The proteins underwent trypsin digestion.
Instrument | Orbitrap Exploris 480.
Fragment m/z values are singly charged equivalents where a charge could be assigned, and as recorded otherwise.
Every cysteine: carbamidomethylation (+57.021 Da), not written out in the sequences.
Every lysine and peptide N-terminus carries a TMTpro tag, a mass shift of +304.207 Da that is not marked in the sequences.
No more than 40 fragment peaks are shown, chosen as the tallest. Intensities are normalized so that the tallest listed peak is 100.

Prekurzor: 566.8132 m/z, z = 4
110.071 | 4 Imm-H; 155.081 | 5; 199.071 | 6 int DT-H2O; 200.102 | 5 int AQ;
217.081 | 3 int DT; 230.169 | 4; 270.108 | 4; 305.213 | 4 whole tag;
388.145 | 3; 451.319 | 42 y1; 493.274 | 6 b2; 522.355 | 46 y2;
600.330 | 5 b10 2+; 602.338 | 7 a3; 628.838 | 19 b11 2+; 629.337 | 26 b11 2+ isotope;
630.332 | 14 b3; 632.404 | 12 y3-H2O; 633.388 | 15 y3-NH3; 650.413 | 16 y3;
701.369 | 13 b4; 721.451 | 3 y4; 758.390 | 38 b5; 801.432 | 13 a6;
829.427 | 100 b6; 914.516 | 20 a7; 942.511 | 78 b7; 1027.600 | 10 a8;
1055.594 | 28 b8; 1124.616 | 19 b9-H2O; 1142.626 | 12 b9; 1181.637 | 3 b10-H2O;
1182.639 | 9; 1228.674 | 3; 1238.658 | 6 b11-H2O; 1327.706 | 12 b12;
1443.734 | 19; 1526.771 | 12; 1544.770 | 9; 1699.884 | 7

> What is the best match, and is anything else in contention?
MGHAGALISGGADTAQAK (prob. 0.99)

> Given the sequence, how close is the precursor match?
The calculated m/z comes out at 566.8133, for an error of -0.1 ppm.